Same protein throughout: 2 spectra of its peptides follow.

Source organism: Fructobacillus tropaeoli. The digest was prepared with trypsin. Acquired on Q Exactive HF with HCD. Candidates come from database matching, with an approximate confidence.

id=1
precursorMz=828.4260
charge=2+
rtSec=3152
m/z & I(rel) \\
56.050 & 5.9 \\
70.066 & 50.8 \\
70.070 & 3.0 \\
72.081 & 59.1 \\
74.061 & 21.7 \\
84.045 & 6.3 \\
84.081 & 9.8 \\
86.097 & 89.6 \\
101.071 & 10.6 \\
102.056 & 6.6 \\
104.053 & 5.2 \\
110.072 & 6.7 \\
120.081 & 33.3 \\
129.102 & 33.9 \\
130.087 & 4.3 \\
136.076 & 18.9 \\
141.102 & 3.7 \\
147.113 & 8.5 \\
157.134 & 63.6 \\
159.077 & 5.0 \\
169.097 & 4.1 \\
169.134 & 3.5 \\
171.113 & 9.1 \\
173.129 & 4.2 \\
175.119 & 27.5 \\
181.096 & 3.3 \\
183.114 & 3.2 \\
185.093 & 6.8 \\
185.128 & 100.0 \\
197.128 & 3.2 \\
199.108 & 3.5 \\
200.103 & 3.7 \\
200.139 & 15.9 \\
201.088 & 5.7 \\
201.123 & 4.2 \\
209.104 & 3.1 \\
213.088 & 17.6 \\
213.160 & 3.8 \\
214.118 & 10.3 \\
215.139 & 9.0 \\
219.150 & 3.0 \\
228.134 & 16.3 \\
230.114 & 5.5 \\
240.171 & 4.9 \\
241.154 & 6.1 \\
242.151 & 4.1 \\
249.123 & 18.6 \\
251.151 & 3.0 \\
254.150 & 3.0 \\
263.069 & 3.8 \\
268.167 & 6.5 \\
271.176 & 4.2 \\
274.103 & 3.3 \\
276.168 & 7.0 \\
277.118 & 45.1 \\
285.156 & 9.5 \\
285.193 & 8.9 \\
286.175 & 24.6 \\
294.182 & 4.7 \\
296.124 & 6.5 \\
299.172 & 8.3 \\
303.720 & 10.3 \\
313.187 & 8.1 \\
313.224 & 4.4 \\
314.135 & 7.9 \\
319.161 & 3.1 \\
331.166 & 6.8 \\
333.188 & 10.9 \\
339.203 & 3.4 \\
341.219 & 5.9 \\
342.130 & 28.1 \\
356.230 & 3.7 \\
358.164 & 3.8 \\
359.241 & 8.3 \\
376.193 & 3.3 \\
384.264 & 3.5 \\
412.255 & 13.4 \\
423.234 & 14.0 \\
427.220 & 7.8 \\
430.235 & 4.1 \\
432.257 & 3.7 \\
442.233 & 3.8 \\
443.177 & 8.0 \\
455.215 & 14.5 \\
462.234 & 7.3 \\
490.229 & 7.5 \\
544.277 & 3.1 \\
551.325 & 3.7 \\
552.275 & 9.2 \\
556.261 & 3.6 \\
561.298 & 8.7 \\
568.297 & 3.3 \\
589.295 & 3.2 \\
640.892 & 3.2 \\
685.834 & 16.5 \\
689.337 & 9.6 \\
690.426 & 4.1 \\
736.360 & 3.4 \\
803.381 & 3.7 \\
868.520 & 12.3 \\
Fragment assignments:
ion	m/z
y1	175.119
y2	276.168
y3	423.234
y4	552.275
y5	689.337
y6	803.381
y11++	685.834
y12++	736.360
b2	185.128
b3	286.175
b3-H2O	268.167
b10-NH3++	544.277
a2	157.134
int TP-CO	171.113
int TP-H2O	181.096
int PD-CO	185.093
int LT-H2O	197.128
int TP	199.108
int LN-CO	200.139
int PD	213.088
int LT	215.139
int LN	228.134
int FT	249.123
int EF	277.118
int TPD-H2O	296.124
int TPD	314.135
int ILN	341.219
int PDE	342.130
int DEI	358.164
int LTPD	427.220
int TPDE	443.177
int PDEI	455.215
int PDEIL	568.297
P immonium	70.066
T immonium	74.061
E-H2O immonium	84.045
L/I immonium	86.097
E immonium	102.056
H immonium	110.072
F immonium	120.081
Possible identities:
1. ALTPDEILNHEFTR | very strong

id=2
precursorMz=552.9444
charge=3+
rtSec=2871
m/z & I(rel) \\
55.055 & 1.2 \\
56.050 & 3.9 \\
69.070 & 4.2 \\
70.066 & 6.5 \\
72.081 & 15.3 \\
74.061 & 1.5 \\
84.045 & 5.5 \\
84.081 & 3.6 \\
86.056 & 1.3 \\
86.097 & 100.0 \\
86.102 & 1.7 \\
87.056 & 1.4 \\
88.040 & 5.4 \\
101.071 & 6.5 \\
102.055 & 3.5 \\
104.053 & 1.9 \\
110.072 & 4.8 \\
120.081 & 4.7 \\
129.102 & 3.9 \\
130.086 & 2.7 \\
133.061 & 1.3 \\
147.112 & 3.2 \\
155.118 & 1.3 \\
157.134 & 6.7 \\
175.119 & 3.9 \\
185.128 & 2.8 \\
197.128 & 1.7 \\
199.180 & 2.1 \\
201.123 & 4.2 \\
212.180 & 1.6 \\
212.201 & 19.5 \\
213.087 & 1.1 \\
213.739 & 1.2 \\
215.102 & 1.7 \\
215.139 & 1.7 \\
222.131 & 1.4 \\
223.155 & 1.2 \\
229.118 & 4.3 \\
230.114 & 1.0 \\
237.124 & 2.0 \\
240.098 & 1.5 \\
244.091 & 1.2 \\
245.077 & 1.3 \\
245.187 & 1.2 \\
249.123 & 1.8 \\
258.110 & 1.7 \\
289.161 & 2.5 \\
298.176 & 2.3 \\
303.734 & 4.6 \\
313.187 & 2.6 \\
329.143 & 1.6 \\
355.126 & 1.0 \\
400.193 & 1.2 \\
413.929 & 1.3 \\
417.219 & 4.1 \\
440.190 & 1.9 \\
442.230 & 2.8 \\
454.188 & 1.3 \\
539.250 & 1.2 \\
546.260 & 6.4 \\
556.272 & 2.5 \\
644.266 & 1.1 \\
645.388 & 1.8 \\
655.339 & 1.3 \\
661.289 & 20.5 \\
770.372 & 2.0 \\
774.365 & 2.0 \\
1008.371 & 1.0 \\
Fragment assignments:
ion	m/z
y1	175.119
y2	289.161
y3	417.219
y4	546.260
y5	661.289
y6	774.365
b2	185.128
b3	313.187
b4	442.230
b5	556.272
b6	655.339
b7	770.372
y3-NH3	400.193
y5-NH3	644.266
b5-NH3	539.250
a2	157.134
int DL-CO	201.123
int VD	215.102
int DL	229.118
int QE-CO	230.114
int QE-H2O	240.098
int EN	244.091
int DE	245.077
int QE	258.110
int AQE	329.143
V immonium	72.081
E-H2O immonium	84.045
L/I immonium	86.097
N immonium	87.056
D immonium	88.040
Q immonium	101.071
E immonium	102.055
Possible identities:
1. LAQENVDLIDEQNR | very strong

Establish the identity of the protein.
Interacts with FtsZ and MinD (DivIVA) (FTRO_0012580, A0A3F3GWU6).

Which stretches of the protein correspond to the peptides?
ALTPDEILNHEFTR (2-15), LAQENVDLIDEQNR (119-132).

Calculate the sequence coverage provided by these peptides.
28 of 260 residues covered (11%).